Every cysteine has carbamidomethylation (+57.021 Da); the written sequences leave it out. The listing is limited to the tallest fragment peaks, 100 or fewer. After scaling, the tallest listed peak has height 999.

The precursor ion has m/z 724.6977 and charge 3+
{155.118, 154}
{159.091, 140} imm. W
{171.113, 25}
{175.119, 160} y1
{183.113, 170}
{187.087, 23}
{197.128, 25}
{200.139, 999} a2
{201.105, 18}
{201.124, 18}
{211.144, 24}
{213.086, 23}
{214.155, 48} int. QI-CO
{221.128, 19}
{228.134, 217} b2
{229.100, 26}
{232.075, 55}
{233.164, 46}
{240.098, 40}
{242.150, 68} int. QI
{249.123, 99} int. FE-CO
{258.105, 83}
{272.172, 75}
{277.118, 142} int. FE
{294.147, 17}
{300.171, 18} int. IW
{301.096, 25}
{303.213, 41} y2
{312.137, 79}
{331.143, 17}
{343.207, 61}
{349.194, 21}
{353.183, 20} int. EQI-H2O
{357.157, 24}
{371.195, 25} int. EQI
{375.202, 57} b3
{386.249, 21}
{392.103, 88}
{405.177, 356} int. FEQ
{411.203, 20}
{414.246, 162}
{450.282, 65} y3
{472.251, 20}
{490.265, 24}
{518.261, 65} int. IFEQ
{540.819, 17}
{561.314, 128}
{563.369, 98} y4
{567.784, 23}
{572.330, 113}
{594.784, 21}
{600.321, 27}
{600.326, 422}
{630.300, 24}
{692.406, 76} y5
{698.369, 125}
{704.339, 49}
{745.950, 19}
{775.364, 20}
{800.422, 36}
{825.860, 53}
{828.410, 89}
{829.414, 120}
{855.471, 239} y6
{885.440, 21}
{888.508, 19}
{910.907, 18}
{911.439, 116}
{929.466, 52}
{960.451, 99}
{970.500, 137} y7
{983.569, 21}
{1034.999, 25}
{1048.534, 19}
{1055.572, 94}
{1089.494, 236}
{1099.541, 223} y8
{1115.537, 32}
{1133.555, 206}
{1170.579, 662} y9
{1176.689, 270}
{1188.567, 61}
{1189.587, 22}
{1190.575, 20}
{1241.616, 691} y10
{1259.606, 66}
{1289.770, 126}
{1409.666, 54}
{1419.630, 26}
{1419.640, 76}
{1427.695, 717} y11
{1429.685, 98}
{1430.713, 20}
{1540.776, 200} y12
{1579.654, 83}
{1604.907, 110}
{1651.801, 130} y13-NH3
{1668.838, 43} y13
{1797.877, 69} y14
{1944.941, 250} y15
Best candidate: NIFEQIWAAEDYEIFKR
Assignment confidence: high, 99%
PTMs: none
Molecular formula: C102H146N24O29
Monoisotopic mass: 2171.0688 Da
Protein: Cilia- and flagella-associated protein 36 (NEMVEDRAFT_v1g212454, A7SHQ3)
Protein positions: 94-110
Taxon: Nematostella vectensis
Neutral mass: 2171.071 Da

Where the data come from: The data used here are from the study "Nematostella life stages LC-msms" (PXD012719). Species: Nematostella vectensis. For digestion, trypsin was used. The mass spectrometer was Q Exactive. Multiply charged fragments may be listed at their singly charged m/z, since the data were charge-deconvoluted.